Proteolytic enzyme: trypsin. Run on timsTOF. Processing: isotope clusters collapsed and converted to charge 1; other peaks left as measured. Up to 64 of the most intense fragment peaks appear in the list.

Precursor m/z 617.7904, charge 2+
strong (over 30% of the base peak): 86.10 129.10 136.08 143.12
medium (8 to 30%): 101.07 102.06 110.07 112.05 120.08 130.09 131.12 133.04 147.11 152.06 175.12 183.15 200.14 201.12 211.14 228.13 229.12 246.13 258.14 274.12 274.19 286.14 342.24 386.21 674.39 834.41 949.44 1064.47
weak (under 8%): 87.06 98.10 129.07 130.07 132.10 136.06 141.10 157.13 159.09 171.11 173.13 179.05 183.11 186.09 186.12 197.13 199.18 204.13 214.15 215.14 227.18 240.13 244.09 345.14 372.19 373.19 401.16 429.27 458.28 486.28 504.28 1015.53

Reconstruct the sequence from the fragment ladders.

With m/z 617.7904 and charge 2+, the precursor has a neutral mass of 1233.566 Da.

Reading from the C-terminal end, the y series starts at water plus a proton (19.018):
y1 175.12: +156.10 = R
y2 274.19: +99.07 = V
y4 504.28: +230.09 = possibly E + T, or M + V (order not shown)
y6 674.39: +170.11 = possibly A + V, or G + L/I (order not shown)
y7 834.41: +160.02 = C(+57.02)
y8 949.44: +115.03 = D
y9 1064.47: +115.03 = D
Last y ion to whole peptide (MH+): 170.10 = L/I with the terminal +57.02

In the b series, reading runs from the N-terminus and begins at a proton (1.007):
b1 171.11: +170.10 = L/I with the terminal +57.02
b2 286.14: +115.03 = D
b3 401.16: +115.02 = D

These singly charged ions give only part of the sequence: [Carbamidomethyl]-LDDC[Carbamidomethyl](170.11 Da)(230.09 Da)VR. Read L as L or I.

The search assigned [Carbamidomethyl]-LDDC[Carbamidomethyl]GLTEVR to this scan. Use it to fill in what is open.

170.11 Da is GL, whose residues add up to 170.106.
230.09 Da is TE, whose residues add up to 230.090.
The whole peptide comes to 1233.566 Da, against 1233.566 measured.

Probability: 85%
Marked peaks: 143.12: a1, 86.10: Imm-L/I, 201.12: internal EV-28, 1064.47: y9, 949.44: y8, 834.41: y7, 175.12: y1, 386.21: y3-17, 674.39: y6, 102.06: Imm-E, 286.14: b2, 258.14: a2, 274.19: y2, 229.12: internal EV, 133.04: Imm-C(cam), 504.28: y4, 215.14: internal LT, 401.16: b3, 197.13: internal LT-18, 171.11: b1